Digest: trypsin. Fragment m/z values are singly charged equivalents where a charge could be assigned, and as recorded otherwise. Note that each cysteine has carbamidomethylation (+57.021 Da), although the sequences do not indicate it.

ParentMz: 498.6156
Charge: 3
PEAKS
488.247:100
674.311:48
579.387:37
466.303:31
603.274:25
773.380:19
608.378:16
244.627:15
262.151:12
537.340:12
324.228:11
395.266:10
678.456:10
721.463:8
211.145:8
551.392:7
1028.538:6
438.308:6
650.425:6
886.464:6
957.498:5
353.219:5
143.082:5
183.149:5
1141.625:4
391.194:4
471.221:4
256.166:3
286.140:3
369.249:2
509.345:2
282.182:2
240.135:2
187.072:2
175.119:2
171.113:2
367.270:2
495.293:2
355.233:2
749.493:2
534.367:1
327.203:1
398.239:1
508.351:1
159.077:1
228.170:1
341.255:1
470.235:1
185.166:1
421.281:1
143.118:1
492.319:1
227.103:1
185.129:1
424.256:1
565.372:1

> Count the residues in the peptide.
15 residues in total.

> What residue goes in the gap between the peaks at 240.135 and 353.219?
The separation is 113.084, consistent with leucine or isoleucine (L/I) at residue mass 113.084.

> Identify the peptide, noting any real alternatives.
AAPLLAALVADPESR
Estimated confidence: 99%
Alternatives: none found

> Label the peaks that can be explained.
  488.247 y4
  674.311 y6
  579.387 internal-PLLAAL
  466.303 b5
  603.274 y5
  773.380 y7
  608.378 b7
  244.627 y4^2+
  262.151 y2
  537.340 b6
  324.228 internal-PLL
  395.266 internal-APLL
  721.463 b8
  211.145 internal-PL
  1028.538 y10
  438.308 a5
  886.464 y8
  957.498 y9
  353.219 b4
  143.082 b2
  183.149 internal-PL-CO
  1141.625 y11
  391.194 y3
  471.221 y4-NH3
  256.166 internal-LAA
  286.140 internal-VAD
  369.249 internal-LLAA
  509.345 a6
  282.182 internal-APL
  240.135 b3
  187.072 internal-AD
  175.119 y1
  171.113 internal-VA
  355.233 internal-AALV
  159.077 internal-AD-CO
  470.235 y4-H2O
  143.118 internal-VA-CO
  227.103 internal-PE
  185.129 internal-LA

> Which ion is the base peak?
mz=488.247; ion=y4; description=the last 4 residues (PESR), charge 1+

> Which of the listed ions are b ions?
b2, b3, b4, b5, b6, b7 and b8.

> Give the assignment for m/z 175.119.
Ion y1 is the peak at m/z 175.119: the last residue (R), charge 1+.